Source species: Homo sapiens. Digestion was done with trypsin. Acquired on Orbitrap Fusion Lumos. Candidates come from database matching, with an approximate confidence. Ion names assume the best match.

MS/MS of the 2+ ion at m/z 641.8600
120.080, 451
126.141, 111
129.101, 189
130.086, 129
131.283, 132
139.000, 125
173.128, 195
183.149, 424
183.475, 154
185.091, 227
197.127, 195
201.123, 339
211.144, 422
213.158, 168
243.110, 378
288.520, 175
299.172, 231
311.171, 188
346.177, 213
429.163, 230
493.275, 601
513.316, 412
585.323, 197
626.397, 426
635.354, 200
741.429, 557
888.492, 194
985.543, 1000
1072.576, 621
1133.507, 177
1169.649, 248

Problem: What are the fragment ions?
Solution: 513.316 is y4+, 626.397 is y5+ +I, 741.429 is y6+ +D, 888.492 is y7+ +F, 985.543 is y8+ +P, 493.275 is y8++, 1072.576 is y9+ +S, 1169.649 is y10+ +P, 585.323 is y10++, 211.144 is b2+ +LP, 183.149 is a2+, 185.091 is int PS, 120.080 is immonium F

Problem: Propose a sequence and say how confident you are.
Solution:
- LPSPFDIPQIR, 99%

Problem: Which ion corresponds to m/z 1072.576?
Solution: Assignment for m/z 1072.576: y9+, i.e. the last 9 residues (SPFDIPQIR), charge 1+.

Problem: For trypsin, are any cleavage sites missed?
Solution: It has none.

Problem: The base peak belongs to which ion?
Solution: The peak at m/z 985.543 is assigned to y8+, which represents the last 8 residues (PFDIPQIR), charge 1+.

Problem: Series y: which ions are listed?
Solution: y4, y5, y6, y7, y8, y9 and y10.